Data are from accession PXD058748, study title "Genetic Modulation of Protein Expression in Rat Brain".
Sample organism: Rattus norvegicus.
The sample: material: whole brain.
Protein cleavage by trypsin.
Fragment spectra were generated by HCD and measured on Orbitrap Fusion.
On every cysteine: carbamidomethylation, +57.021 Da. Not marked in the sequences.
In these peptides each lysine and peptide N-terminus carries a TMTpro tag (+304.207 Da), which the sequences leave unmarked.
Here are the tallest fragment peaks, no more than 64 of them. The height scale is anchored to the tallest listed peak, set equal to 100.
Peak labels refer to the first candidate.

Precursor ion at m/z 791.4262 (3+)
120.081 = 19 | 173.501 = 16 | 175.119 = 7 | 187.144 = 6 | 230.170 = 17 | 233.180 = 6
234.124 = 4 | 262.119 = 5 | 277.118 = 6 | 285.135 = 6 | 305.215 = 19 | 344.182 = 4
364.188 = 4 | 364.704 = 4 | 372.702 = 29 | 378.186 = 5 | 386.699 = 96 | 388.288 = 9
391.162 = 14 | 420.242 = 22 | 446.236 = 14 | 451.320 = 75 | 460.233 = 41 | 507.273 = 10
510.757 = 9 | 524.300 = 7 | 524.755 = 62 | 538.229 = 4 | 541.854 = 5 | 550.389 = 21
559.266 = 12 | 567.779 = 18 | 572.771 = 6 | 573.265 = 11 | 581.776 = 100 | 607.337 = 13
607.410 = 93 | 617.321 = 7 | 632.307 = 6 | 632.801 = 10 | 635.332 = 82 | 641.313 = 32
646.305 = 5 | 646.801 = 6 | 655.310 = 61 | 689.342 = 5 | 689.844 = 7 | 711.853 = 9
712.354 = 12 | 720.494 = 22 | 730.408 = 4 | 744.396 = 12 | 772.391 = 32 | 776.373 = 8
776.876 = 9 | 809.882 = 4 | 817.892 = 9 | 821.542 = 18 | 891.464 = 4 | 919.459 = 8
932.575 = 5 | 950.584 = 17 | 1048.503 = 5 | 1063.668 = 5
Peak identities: 120.081 = imm. F, 234.124 = int(NF-CO), 262.119 = int(NF), 277.118 = int(FE), 285.135 = int(HF), 305.215 = cleaved tag, 344.182 = int(LET), 378.186 = b4-NH3++, 386.699 = b4++, 391.162 = int(FEN), 420.242 = b1, 451.320 = y1, 460.233 = b5++, 507.273 = b2, 524.755 = b6++, 538.229 = int(FENF), 550.389 = y2, 572.771 = b7-H2O++, 573.265 = b7-NH3++, 581.776 = b7++, 607.337 = a3, 607.410 = y3, 617.321 = b3-H2O, 635.332 = b3, 646.305 = b8-H2O++, 646.801 = b8-NH3++, 655.310 = b8++, 711.853 = b9++, 712.354 = b9++ isotope, 720.494 = y4, 744.396 = a4, 772.391 = b4, 776.373 = b10++, 776.876 = b10++ isotope, 817.892 = b11-H2O++, 821.542 = y5, 891.464 = a5, 919.459 = b5, 932.575 = y6-H2O, 950.584 = y6, 1048.503 = b6, 1063.668 = y7
Peptide candidates:
1. DSQHFENFLETIGVK	0.99
Modified residues: only the fixed ones
Elemental formula: C95[13C]14H168N22[15N]4O32
Mass error: -4.3 ppm
Share of listed intensity explained: 81%
Backbone bonds with an ion: 14 of 14
Protein match: CCM2 scaffold protein (Ccm2, A0A8I5ZT10)
Location: 406-420
Organism: Rattus norvegicus
Neutral mass: 2371.257 Da
Residues whose order the peaks leave open: none